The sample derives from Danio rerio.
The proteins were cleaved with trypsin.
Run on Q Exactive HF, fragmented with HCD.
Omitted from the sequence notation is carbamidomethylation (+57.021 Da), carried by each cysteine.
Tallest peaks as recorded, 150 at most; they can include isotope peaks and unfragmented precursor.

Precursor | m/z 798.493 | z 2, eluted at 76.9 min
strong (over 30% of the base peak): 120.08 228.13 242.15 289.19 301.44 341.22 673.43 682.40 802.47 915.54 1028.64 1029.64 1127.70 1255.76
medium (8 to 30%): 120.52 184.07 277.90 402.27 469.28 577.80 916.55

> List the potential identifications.
AGIVQVLLETVAIAAK (confidence 99%)

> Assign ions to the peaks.
- internal-VQ, 228.13
- b3+, 242.15
- y3+, 289.19
- b4+, 341.22
- y4+, 402.27
- b5+, 469.28
- y7+, 673.43
- y8+, 802.47
- y9+, 915.54
- y9+ M+1, 916.55
- y10+, 1028.64
- y10+ M+1, 1029.64
- y11+, 1127.70
- y12+, 1255.76

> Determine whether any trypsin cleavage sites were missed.
None present.

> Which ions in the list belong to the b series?
b3, b4 and b5.

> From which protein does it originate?
Protein EFR3 homolog A isoform X1 (efr3a, A0AC58GJ42), residues 330 to 345.